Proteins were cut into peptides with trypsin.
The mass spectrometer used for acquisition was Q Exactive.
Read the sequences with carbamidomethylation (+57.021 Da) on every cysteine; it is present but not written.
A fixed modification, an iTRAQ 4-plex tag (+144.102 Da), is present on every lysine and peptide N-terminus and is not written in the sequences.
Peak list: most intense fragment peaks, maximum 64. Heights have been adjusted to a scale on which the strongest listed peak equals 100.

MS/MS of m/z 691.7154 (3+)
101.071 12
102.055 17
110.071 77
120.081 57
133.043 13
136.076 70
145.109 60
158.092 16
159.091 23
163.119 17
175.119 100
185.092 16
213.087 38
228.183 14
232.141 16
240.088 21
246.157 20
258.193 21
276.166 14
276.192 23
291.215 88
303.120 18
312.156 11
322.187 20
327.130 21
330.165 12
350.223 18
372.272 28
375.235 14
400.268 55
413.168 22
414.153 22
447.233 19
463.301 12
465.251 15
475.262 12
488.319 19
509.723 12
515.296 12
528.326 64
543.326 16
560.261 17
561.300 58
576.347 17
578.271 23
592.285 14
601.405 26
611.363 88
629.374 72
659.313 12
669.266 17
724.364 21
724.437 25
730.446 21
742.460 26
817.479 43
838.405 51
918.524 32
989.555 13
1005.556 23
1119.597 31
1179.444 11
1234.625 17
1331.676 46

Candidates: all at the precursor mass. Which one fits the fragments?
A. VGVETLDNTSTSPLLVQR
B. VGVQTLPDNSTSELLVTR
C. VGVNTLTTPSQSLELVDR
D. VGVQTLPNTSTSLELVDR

It is B, VGVQTLPDNSTSELLVTR. Ion matches (b and y): 2 for A, 16 for B, 2 for C and 7 for D.

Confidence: very strong, 99%
Explained peaks: 101.071: imm(Q); 102.055: imm(E); 145.109: whole tag; 158.092: y1-17; 175.119: y1; 185.092: PD-28 internal; 213.087: PD internal; 276.166: y2; 312.156: SEL-18 internal; 327.130: PDN internal; 330.165: SEL internal; 372.272: a3; 375.235: y3; 400.268: b3; 488.319: y4; 528.326: b4; 601.405: y5; 611.363: b5-18; 629.374: b5; 730.446: y6; 742.460: b6; 817.479: y7; 918.524: y8; 1005.556: y9; 1119.597: y10; 1234.625: y11; 1331.676: y12